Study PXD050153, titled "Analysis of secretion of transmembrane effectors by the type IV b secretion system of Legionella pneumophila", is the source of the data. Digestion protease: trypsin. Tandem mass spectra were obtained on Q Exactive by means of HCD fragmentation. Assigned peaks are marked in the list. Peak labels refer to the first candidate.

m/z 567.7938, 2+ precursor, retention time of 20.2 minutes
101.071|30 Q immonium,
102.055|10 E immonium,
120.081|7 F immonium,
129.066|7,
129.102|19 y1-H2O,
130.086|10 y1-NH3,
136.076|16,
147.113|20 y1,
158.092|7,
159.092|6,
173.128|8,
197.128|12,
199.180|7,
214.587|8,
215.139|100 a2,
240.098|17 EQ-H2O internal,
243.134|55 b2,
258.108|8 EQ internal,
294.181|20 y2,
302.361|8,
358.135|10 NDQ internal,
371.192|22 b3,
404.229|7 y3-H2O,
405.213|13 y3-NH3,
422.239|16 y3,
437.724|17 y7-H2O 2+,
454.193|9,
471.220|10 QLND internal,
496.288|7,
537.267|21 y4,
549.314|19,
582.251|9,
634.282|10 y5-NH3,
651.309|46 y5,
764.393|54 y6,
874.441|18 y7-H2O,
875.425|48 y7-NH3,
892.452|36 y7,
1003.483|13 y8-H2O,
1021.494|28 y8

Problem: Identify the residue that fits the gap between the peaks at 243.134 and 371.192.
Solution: Taking the difference yields 128.058, in agreement with glutamine (Q), residue mass 128.059.

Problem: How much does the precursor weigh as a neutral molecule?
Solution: 1133.573 Da. Working: subtract the proton mass 1.00728 from the m/z, then multiply by 2.

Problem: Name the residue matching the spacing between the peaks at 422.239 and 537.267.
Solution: A gap of 115.028 fits aspartate (D), residue mass 115.027.

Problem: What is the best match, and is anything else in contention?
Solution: IEQLNDQFK
Confidence: firm, 99%

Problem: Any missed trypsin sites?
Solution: No missed sites.

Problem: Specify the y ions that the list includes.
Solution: y1, y2, y3, y4, y5, y6, y7 and y8.

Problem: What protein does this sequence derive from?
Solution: DUF58 domain-containing protein (NCTC12000_03056, A0A378K935), residues 266 to 274; it is shared, with other genes numbering 3.

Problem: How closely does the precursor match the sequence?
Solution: Theory gives m/z 567.7931; the error is then +1.2 ppm.